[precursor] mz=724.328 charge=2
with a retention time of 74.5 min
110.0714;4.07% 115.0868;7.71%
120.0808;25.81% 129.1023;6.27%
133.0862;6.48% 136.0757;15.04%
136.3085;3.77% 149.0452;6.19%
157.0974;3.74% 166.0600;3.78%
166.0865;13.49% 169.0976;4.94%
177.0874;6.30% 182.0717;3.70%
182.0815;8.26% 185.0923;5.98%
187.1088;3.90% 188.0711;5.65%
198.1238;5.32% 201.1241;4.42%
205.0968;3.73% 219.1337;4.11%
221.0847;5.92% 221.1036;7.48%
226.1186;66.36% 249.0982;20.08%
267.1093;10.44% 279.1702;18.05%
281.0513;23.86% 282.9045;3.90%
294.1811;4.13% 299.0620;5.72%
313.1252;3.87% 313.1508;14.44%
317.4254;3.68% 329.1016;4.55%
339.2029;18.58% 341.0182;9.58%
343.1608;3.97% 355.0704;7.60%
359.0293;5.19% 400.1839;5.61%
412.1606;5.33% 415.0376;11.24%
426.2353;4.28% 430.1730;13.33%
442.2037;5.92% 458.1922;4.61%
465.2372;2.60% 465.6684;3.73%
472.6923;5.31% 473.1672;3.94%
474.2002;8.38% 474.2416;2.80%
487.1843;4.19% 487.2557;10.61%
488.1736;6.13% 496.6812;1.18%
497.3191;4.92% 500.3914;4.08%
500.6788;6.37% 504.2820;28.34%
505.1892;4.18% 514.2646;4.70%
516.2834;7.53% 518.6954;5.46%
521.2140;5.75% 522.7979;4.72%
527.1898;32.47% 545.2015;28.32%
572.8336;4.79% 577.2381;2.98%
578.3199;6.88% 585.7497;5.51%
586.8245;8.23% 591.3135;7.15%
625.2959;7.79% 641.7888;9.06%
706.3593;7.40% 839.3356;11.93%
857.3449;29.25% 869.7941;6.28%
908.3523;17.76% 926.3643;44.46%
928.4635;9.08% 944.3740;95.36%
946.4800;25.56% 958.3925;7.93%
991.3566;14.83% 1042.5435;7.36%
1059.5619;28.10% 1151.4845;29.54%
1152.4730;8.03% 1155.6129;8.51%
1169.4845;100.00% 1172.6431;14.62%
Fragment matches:
166.0865	y1
279.1702	y2
504.2820	y4
591.3135	y5
267.1093	b2
430.1730	b3
545.2015	b4
857.3449	b7
944.3740	b8
472.6923	b8 2+
521.2140	b9 2+
1169.4845	b10
641.7888	b11 2+
487.2557	y4-NH3
249.0982	b2-H2O
412.1606	b3-H2O
527.1898	b4-H2O
839.3356	b7-H2O
926.3643	b8-H2O
1151.4845	b10-H2O
157.0974	int(PS-CO)
185.0923	int(PS)
198.1238	int(PQ-CO)
226.1186	int(PQ)
313.1508	int(PSQ)
339.2029	int(PQL)
400.1839	int(PSQS)
426.2353	int(SPQL)
625.2959	int(PSQSPQ)
110.0714	imm. H
120.0808	imm. F
136.0757	imm. Y
Call: EHYDPSQSPQLF
Estimated confidence: 0.99
Modified residues: none
Chemical formula: C65H90N16O22
Monoisotopic mass: 1446.6416 Da
Intensity explained: 61%
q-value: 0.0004
Species: Homo sapiens
Order not fixed by the main ion series: E1-H2, P5-Q7

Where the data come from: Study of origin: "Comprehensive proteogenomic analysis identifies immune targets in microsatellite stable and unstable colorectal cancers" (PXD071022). The sample material stems from Homo sapiens. Sample details: material: primary tumor tissue (colon); clinical group: colorectal adenocarcinoma; extract: HLA class I peptides (W6/32 immunoprecipitation). No enzymatic digestion preceded the measurement of these peptides. Analysis was carried out on Orbitrap Ascend.